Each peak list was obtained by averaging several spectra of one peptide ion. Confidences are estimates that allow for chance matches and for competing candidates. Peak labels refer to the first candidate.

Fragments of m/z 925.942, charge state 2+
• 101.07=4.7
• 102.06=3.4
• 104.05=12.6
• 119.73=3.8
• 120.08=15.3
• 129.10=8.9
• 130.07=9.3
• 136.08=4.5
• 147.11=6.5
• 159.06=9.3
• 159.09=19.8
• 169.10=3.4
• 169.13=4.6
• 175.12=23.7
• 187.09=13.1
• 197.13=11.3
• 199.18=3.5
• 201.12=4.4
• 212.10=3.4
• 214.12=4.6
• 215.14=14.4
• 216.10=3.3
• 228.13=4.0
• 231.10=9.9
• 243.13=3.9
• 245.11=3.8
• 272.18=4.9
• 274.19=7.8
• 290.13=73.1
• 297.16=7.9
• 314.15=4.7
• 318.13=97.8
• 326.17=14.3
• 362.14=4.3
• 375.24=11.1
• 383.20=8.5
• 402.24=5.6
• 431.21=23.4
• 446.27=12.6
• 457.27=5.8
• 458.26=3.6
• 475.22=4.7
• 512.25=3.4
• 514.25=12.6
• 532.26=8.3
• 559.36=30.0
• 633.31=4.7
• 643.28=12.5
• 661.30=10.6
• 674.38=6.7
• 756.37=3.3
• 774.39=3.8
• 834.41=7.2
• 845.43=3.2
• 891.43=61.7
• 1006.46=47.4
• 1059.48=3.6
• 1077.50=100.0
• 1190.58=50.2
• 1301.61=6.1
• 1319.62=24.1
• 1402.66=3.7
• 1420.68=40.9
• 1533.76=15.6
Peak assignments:
175.12 → y1+
274.19 → y2+
375.24 → y3+
446.27 → y4+
559.36 → y5+
674.38 → y6+
834.41 → y7+
891.43 → y8+
1006.46 → y9+
1077.50 → y10+
1190.58 → y11+
1319.62 → y12+
1420.68 → y13+
1533.76 → y14+
318.13 → b2+
431.21 → b3+
532.26 → b4+
661.30 → b5+
774.39 → b6+
845.43 → b7+
1059.48 → y10-H2O+
1301.61 → y12-H2O+
1402.66 → y13-H2O+
514.25 → b4-H2O+
756.37 → b6-H2O+
290.13 → a2+
633.31 → a5+
197.13 → int(LT-H2O)
201.12 → int(TV)
215.14 → int(LT)
231.10 → int(TE)
243.13 → int(EI)
457.27 → int(LTEI)
102.06 → immonium E
104.05 → immonium M
159.09 → immonium W
Putative IDs:
#1 MWLTEIADGC(cam)DLATVR (confidence 0.99)
PTMs: carbamidomethylation on C10 | Formula: C79H127N21O26S2 | Calculated monoisotopic mass: 1849.8703 Da | Protein match: Acetate CoA-transferase subunit beta (atoA, P76459) | Position in protein: 181-196 | Taxon: Escherichia coli | Stretches of unproven order: M1-W2

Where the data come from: Sample source (organism): Escherichia coli. The fragments were produced by HCD.